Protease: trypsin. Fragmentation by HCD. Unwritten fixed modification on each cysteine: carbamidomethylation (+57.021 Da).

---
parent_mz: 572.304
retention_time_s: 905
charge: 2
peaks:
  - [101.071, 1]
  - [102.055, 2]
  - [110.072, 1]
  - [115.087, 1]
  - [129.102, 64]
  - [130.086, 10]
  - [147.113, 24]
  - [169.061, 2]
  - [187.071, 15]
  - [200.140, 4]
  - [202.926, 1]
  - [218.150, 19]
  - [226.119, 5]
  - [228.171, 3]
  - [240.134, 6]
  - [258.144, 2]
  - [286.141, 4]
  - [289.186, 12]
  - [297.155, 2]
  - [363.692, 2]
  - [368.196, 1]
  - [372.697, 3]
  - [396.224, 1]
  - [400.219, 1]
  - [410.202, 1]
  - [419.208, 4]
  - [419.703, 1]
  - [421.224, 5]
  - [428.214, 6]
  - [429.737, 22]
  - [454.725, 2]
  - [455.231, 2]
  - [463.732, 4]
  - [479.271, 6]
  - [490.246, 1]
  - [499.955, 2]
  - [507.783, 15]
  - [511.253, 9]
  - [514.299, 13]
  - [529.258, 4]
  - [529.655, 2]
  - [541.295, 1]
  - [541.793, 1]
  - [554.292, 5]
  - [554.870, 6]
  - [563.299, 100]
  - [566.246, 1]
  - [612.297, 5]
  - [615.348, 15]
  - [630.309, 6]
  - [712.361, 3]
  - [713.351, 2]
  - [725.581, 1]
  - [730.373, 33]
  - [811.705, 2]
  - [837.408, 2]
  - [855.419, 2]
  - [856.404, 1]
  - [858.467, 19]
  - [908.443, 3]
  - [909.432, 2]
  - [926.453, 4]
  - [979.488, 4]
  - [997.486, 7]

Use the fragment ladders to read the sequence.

Given a precursor m/z of 572.304 and a charge of 2+, the neutral mass equals 1142.593 Da.

y ladder from the C-terminus, baseline water + proton = 19.018:
y1 147.113: +128.095 = K
y2 218.150: +71.037 = A
y3 289.186: +71.036 = A
y5 514.299: +225.113 = a gap consistent with P + Q
y6 615.348: +101.049 = T
y7 730.373: +115.025 = D
y8 858.467: +128.094 = K
The whole peptide (MH+) lies 285.13 above the last y ion, matching a gap consistent with E + R, or V + W

With a proton (1.007) as the starting point, the b ladder from the N-terminus reads:
b(n) 187.071: +186.064 = a gap consistent with W, or A + D, or E + G
b(n) 286.141: +99.070 = V
b(n) 529.258: +243.117 = a gap consistent with D + K, or G + W, or R + S
b(n) 630.309: +101.051 = T
b(n) 855.419: +225.110 = a gap consistent with P + Q
b(n) 926.453: +71.034 = A
b(n) 997.486: +71.033 = A
Taking water and the last b ion from MH+ leaves 128.10 = K

Putting the steps together: [186.064 Da]VKDT[225.110 Da]AAK. This is not a full sequence.

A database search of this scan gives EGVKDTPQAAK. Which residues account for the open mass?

186.064 = EG (calculated 186.064)
225.110 = PQ (calculated 225.111)
Total: 1142.593 Da calculated, 1142.593 Da from the precursor.

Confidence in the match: 99%
Peak labels:
101.07 imm Q
102.06 a1
129.10 y1-H2O
130.09 y1-NH3
147.11 y1
169.06 b2-H2O
187.07 b2
200.14 y2-H2O
218.15 y2
226.12 int(PQ)
228.17 int(VK)
258.14 a3
286.14 b3
289.19 y3
297.16 int(PQA)
396.22 b4-H2O
400.22 y4-NH3
419.21 b8-H2O++
419.70 b8-NH3++
421.22 y8-NH3++
428.21 b8++
429.74 y8++
454.73 b9-H2O++
455.23 b9-H2O++ iso1
463.73 b9++
479.27 y9++
490.25 b10-H2O++
507.78 y10++
511.25 b5-H2O
514.30 y5
529.26 b5
563.30 parent-H2O++
612.30 b6-H2O
615.35 y6
630.31 b6
712.36 y7-H2O
713.35 y7-NH3
730.37 y7
837.41 b8-H2O
855.42 b8
858.47 y8
908.44 b9-H2O
909.43 b9-NH3
926.45 b9
979.49 b10-H2O
997.49 b10